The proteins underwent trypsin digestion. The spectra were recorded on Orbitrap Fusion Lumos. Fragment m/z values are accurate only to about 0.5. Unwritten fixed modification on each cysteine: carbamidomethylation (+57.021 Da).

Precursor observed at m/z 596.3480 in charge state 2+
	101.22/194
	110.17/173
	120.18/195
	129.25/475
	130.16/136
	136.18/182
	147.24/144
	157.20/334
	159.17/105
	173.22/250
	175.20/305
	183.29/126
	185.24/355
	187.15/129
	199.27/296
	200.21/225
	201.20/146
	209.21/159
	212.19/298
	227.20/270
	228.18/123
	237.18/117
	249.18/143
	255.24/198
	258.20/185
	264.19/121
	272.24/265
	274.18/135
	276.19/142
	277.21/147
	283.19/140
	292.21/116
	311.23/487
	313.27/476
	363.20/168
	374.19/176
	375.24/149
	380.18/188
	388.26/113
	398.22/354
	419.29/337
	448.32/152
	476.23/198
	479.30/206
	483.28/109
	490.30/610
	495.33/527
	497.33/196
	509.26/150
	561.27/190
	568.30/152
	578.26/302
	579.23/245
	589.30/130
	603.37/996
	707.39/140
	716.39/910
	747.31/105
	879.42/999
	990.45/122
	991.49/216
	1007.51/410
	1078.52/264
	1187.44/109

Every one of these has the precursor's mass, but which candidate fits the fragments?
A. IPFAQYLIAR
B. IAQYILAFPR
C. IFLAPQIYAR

B.

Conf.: 99%
Fragment annotation: y1 (175.20), y2 (272.24), y3 (419.29), y4 (490.30), y5 (603.37), y6 (716.39), y7 (879.42), y8 (1007.51), y9 (1078.52), b2 (185.24), b3 (313.27), b4 (476.23), b5 (589.30), y2-NH3 (255.24), a2 (157.20), a4 (448.32), Imm-F (120.18), Imm-Y (136.18)